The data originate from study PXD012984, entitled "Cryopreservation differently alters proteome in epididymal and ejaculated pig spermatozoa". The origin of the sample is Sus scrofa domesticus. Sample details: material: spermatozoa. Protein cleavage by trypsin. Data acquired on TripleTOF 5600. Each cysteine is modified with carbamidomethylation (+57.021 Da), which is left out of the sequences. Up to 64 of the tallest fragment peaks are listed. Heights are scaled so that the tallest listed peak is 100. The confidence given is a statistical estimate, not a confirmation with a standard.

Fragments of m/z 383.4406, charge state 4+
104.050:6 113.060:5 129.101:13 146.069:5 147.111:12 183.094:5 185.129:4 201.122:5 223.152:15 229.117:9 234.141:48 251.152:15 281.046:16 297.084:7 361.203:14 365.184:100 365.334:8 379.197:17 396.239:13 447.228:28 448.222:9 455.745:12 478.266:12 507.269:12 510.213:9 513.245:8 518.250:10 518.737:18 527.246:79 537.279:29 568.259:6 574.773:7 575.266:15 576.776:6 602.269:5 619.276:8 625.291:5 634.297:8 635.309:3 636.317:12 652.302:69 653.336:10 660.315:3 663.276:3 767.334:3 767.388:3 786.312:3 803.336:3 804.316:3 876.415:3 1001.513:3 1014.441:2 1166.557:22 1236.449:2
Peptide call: HLQQEKECLMSK (prob. 0.99)
Chemical formula: C63H107N19O21S2; Share of listed intensity explained: 62%; Backbone bonds with an ion: 10 of 11; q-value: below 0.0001; Observed mass: 1529.733 Da
Peak identities: 104.05 is imm M | 129.10 is y1-H2O | 147.11 is y1 | 183.09 is y3 2+ | 223.15 is a2 | 234.14 is y2 | 251.15 is b2 | 361.20 is b3-H2O | 365.18 is y3 | 447.23 is b7 2+ | 448.22 is y7 2+ | 478.27 is y4 | 507.27 is b4 | 518.74 is b8-NH3 2+ | 527.25 is b8 2+ | 568.26 is y9-NH3 2+ | 574.77 is b9-H2O 2+ | 575.27 is b9-NH3 2+ | 576.78 is y9 2+ | 619.28 is b5-NH3 | 636.32 is b5 | 767.33 is y6 | 876.42 is b7-NH3 | 1166.56 is b9